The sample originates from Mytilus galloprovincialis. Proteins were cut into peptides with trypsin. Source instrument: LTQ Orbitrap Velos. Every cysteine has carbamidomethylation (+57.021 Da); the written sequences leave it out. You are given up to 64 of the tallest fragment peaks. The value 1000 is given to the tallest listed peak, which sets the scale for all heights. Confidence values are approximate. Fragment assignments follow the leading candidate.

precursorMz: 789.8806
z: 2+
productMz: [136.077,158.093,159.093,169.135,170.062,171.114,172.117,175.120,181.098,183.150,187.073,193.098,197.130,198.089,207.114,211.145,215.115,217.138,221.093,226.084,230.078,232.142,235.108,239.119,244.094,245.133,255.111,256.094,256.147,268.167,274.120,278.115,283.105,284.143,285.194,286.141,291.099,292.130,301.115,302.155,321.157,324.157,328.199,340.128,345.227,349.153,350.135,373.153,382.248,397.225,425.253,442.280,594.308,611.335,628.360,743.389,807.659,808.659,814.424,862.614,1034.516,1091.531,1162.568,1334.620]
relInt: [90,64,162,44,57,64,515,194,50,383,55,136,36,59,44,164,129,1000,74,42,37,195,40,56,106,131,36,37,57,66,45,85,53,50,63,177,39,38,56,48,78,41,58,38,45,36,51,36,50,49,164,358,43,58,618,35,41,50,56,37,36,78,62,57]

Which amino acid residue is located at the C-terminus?
R, that is, arginine.

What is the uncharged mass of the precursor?
A neutral mass of 1577.747 Da follows from (m/z − 1.00728) × 2.

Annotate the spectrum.
175.12  y1
232.14  y2
345.23  y3
442.28  y4
628.36  y5
743.39  y6
814.42  y7
1034.52  y9
1091.53  y10
1162.57  y11
1334.62  y13
245.13  b2
302.16  b3
158.09  y1-NH3
215.12  y2-NH3
328.20  y3-NH3
425.25  y4-NH3
611.34  y5-NH3
284.14  b3-H2O
217.14  a2
171.11  int LG
183.15  int PI-CO
187.07  int DA
193.10  int GY-CO
207.11  int YA-CO
211.15  int PI
221.09  int GY
235.11  int YA
244.09  int GDA
268.17  int PIG
278.12  int GGY
286.14  int LGD
292.13  int GYA
301.12  int GDAG
349.15  int AGGY
350.14  int YAD
373.15  int ADW
397.23  int WPI
136.08  imm(Y)
159.09  imm(W)

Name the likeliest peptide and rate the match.
MLGDAGGYADWPIGR - almost certain, 99%

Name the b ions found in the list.
b2 and b3.

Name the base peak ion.
mz=217.138; ion=a2; description=the first 2 residues (ML), charge 1+, minus CO